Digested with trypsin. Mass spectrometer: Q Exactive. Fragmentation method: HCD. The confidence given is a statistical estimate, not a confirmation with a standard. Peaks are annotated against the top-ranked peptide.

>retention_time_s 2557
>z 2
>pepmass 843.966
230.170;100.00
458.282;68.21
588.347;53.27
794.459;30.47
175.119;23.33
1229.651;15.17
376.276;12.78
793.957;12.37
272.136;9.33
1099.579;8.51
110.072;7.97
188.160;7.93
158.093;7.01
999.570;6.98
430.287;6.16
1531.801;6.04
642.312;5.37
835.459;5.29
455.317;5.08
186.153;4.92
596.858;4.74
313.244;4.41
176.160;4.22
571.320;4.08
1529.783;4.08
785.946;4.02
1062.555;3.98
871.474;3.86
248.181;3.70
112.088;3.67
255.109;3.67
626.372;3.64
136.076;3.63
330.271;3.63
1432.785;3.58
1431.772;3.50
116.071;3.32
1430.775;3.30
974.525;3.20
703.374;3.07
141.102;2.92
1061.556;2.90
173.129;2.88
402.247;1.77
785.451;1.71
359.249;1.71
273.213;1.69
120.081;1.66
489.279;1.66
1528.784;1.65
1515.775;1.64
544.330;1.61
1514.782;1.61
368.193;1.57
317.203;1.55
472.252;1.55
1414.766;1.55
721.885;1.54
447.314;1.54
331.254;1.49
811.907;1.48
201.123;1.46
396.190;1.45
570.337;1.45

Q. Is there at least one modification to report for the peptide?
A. Yes, it bears a TMT 6/10/11-plex tag on the N-terminus and succinylation on K1.

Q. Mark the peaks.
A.
- imm R-NH3, 112.088
- y1-NH3, 158.093
- int. SL-CO, 173.129
- y1, 175.119
- int. SL, 201.123
- whole tag, 230.170
- y2-NH3, 272.136
- y3, 402.247
- a1, 430.287
- b1, 458.282
- y4-NH3, 472.252
- y4, 489.279
- y5-H2O, 570.337
- y5-NH3, 571.320
- y5, 588.347
- b3, 626.372
- y6, 703.374
- parent-NH3++, 835.459
- b6, 871.474
- y9, 974.525
- y10, 1061.556
- b8, 1099.579
- y12, 1229.651

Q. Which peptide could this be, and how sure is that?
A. [TMT6plex]-K[Succinyl]PASGTLDVSLNR [0.90]

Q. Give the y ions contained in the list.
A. y1, y3, y4, y5, y6, y9, y10 and y12.